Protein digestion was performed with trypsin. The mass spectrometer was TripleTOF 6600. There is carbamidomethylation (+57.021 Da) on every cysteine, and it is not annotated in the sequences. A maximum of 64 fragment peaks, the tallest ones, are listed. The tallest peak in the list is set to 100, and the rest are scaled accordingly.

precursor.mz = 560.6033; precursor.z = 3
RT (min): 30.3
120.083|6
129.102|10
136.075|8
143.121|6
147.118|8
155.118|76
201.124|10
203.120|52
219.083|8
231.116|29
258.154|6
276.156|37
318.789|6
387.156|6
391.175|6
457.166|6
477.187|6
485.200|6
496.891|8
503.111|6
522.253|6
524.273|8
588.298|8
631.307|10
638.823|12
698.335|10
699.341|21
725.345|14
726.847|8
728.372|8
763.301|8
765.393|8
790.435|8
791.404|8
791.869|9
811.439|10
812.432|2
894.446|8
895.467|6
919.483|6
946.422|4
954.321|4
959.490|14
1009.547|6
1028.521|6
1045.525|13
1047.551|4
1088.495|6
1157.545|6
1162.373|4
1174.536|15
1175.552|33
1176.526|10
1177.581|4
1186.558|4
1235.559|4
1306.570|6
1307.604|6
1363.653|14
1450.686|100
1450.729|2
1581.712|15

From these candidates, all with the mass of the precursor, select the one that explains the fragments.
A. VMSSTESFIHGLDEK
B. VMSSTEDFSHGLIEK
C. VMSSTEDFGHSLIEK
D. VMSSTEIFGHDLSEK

Choice A, VMSSTESFIHGLDEK.

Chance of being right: 0.99
Peak labels: {"120.083": "imm F", "129.102": "y1-H2O+", "203.120": "a2+", "231.116": "b2+", "276.156": "y2+", "391.175": "y3+", "698.335": "y6+", "725.345": "y13++", "811.439": "y7+", "1028.521": "y9-NH3+", "1045.525": "y9+", "1157.545": "y10-NH3+", "1176.526": "b11+"}